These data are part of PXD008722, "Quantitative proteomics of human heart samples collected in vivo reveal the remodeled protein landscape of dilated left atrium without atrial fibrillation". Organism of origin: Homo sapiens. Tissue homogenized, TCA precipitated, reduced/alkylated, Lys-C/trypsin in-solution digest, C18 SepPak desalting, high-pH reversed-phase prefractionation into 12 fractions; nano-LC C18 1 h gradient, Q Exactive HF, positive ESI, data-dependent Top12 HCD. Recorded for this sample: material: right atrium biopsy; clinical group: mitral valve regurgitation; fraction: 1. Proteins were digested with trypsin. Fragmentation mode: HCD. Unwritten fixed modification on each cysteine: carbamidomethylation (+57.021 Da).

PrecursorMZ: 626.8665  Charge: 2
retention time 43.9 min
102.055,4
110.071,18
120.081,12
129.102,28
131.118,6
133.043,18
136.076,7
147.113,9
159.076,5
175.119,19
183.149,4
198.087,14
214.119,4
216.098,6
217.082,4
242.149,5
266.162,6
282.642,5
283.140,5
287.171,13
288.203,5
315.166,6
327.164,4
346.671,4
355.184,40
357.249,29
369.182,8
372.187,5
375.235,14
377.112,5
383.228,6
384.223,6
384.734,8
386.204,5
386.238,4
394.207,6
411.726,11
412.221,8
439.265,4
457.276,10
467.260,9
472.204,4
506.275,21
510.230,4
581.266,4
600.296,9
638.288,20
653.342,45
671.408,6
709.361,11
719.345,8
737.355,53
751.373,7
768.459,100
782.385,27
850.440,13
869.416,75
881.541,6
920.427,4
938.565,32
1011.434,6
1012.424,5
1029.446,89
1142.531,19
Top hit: ASGVGLPGGSLPIK
Chance of being right: 99%
Modified residues: none
Chemical formula: C56H97N15O17
Intensity explained: 30%
Cleavages seen: 8 of 13
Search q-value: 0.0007
Neutral mass: 1251.718 Da
Residues whose order the peaks leave open: A1-S2, G8-L11, P12-I13
Assignments: 147.113 -> y1 +K, 357.249 -> y3 +PI, 671.408 -> y7, 768.459 -> y8 +P, 384.734 -> y8++, 881.541 -> y9 +L, 938.565 -> y10 +G, 159.076 -> b2 +AS, 216.098 -> b3 +G, 315.166 -> b4 +V, 372.187 -> b5 +G, 129.102 -> y1-H2O, 198.087 -> b3-H2O, 467.260 -> b6-H2O, 287.171 -> a4, 214.119 -> int. GVG, 412.221 -> int. PGGSL